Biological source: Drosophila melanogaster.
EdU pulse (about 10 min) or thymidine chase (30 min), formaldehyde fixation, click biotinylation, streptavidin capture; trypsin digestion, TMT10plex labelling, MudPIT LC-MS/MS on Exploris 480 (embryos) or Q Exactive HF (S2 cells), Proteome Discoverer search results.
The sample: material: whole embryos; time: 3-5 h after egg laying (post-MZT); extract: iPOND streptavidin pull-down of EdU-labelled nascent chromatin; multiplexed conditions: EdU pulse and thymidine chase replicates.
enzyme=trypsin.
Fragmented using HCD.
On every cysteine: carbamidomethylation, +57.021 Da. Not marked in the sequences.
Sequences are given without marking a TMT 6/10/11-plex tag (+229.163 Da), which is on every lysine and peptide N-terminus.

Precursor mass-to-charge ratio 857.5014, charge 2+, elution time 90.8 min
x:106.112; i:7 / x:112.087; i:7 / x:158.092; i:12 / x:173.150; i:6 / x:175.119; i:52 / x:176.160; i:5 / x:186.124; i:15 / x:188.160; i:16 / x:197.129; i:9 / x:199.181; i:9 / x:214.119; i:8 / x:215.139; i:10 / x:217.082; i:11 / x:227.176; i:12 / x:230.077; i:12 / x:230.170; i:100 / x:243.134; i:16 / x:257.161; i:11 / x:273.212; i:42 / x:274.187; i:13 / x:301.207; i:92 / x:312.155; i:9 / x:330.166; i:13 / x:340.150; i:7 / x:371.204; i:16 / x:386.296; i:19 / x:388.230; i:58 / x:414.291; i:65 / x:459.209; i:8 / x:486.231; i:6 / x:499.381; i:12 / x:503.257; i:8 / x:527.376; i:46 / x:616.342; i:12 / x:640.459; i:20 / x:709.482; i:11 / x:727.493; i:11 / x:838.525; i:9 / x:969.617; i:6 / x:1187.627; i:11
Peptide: ALLLSELEIDNVR
Confidence in the match: 99%
Modified residues: only the fixed ones
Monoisotopic mass: 1712.9875 Da
Error: +0.4 ppm
Intensity explained: 94%
Protein's organism: Drosophila melanogaster
Measured neutral mass: 1712.988 Da
Termini: one end was not made by the enzyme
Order taken from the database: E6-L7
Explained peaks:
230.170 cleaved tag
301.207 b1
414.291 b2
388.230 y3
175.119 y1
527.376 b3
273.212 a1
640.459 b4
386.296 a2
243.134 int(EL)
371.204 y3-NH3
186.124 int(NV-CO)
330.166 int(LSE)
274.187 y2
227.176 int(LL)
230.077 int(DN)
158.092 y1-NH3
499.381 a3
616.342 y5
257.161 y2-NH3
727.493 b5
709.482 b5-H2O
217.082 int(SE)
1187.627 y10
215.139 int(EL-CO)
199.181 int(LL-CO)
838.525 b6-H2O
312.155 int(LSE-H2O)
214.119 int(NV)
459.209 int(SELE)
503.257 y4
112.087 imm(R-NH3)
969.617 b7
486.231 y4-NH3